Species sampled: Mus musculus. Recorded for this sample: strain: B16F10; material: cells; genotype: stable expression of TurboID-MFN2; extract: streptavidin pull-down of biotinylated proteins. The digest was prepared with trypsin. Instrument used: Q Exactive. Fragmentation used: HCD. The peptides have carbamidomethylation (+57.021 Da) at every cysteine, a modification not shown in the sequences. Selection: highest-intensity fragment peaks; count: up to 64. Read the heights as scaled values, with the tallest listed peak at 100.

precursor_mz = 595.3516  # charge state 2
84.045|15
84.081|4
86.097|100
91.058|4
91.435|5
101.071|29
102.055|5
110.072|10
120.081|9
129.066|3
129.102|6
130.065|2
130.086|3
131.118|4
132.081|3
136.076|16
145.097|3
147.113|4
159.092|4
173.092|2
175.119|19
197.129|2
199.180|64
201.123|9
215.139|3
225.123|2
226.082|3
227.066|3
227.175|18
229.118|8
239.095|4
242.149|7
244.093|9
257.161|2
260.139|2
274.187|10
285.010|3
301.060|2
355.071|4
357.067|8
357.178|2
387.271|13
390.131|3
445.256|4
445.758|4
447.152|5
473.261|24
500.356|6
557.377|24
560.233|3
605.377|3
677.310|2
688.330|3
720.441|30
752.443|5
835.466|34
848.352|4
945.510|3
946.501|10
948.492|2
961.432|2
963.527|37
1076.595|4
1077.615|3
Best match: LLQDYGLIVR
Confidence: near certain
Calculated mass: 1188.6867 Da
Error: +1.7 ppm
Share of listed intensity explained: 74%
Cleavages seen: 8 of 9
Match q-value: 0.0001
Protein's organism: Mus musculus
Order not fixed by the main ion series: none
Ion assignments:
84.045: Q-NH3 immonium
86.097: L/I immonium
101.071: Q immonium
136.076: Y immonium
175.119: y1
199.180: a2
227.175: b2
242.149: internal LQ
244.093: internal QD
257.161: y2-NH3
274.187: y2
357.178: internal LQD
387.271: y3
473.261: y8-H2O^2+
500.356: y4
557.377: y5
720.441: y6
835.466: y7
945.510: y8-H2O
946.501: y8-NH3
963.527: y8